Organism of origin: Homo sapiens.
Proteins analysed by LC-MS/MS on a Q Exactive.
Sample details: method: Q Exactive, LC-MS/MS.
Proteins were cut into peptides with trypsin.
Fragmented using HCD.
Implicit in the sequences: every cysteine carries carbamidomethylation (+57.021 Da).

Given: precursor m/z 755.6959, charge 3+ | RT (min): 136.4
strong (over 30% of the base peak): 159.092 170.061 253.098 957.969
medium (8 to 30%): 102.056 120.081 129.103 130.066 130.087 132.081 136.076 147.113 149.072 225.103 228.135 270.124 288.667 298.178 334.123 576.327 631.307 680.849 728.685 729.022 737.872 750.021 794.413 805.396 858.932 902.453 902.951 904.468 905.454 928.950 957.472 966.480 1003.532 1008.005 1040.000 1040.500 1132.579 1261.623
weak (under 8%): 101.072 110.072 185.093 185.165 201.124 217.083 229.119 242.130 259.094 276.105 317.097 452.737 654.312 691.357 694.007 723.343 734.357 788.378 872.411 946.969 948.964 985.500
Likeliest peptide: WM[+15.9949]QSELNVEEVVNDRSWK
Match confidence: 99%
Precursor mass error: +5.6 ppm
Bonds covered: 15 of 17
Protein match: Protein MIX23 (MIX23, Q4VC31)
Observed mass: 2264.066 Da
Interpreted peaks: W immonium = 159.092, y16-NH3 2+ = 957.969, y15 2+ 13C = 902.951, y16 2+ = 966.480, b2 = 334.123, y6 = 805.396, y7 = 904.468, y1 = 147.113, y1-H2O = 129.103, y15 2+ = 902.453, y13 2+ = 794.413, y10 = 1261.623, y4 = 576.327, y12 2+ = 737.872, y17 2+ 13C = 1040.500, y1-NH3 = 130.087, y9 = 1132.579, y16-H2O 2+ = 957.472, y8 = 1003.532, b2-CH4SO = 270.124, E immonium = 102.056, y17 2+ = 1040.000, y4 2+ = 288.667, y17-CH4SO 2+ = 1008.005, y14 2+ = 858.932, precursor-NH3 3+ = 750.021, internal-LN = 228.135, y11 2+ = 680.849, y5 = 691.357, internal-VE = 229.119, precursor-CH4SO 3+ = 734.357, Q immonium = 101.072, y7 2+ = 452.737, internal-EE = 259.094, internal-VE-CO = 201.124, internal-SE = 217.083, internal-M[+15.9949]Q = 276.105, y6-NH3 = 788.378